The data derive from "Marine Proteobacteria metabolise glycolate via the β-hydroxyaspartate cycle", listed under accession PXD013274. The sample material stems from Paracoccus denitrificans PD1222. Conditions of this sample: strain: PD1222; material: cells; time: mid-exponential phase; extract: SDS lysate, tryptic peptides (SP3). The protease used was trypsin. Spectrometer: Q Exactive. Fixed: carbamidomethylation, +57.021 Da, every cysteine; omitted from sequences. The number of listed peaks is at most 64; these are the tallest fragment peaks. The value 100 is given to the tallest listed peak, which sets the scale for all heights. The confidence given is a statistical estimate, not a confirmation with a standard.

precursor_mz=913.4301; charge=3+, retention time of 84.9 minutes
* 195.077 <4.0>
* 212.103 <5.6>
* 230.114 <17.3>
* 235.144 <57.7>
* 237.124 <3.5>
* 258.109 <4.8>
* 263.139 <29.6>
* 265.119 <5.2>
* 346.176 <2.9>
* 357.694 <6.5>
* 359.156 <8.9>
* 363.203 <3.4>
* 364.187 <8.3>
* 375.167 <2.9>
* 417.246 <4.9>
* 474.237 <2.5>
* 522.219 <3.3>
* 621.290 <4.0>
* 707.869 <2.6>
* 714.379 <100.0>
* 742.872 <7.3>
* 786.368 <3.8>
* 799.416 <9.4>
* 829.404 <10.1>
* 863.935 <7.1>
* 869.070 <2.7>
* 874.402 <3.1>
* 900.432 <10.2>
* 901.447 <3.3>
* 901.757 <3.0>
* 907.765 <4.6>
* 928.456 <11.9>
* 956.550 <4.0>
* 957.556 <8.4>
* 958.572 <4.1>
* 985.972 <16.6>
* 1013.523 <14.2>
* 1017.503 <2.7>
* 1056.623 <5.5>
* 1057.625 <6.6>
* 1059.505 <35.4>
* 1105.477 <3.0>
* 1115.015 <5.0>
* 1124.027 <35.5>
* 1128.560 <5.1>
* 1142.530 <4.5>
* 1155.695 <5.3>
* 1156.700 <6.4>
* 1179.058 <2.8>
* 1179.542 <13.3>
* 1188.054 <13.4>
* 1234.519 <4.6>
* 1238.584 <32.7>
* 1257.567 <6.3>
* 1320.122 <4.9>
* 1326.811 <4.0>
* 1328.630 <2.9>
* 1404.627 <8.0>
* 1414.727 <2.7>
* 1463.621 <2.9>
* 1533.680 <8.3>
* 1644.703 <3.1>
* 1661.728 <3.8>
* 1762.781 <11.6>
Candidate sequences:
- VYTQEFDEEIRAEDLADPAELER	0.99
PTMs: none
Theoretical neutral mass: 2737.2719 Da
Mass error: -1.2 ppm
Bonds covered: 16 of 22
Protein: Cobaltochelatase subunit CobT (Pden_2191, A1B439)
Position in protein: 304-326
Measured neutral mass: 2737.268 Da
Peaks accounted for:
212.103 TQ-H2O internal
230.114 TQ internal
235.144 a2+
237.124 YT-CO internal
258.109 QE internal
263.139 b2+
265.119 YT internal
346.176 b3-H2O+
357.694 y6++
359.156 TQE internal
364.187 b3+
417.246 y3+
474.237 b4-H2O+
522.219 YTQE internal
621.290 b5+
714.379 y6+
742.872 y13++
799.416 y14++
829.404 y7+
863.935 y15++
907.765 parent-NH3+++
928.456 y16++
985.972 y17++
1013.523 y9+
1059.505 y18++
1115.015 y19-H2O++
1124.027 y19++
1128.560 y10+
1179.058 y20-H2O++
1179.542 y20-NH3++
1188.054 y20++
1238.584 y21++
1320.122 y22++
1328.630 y12+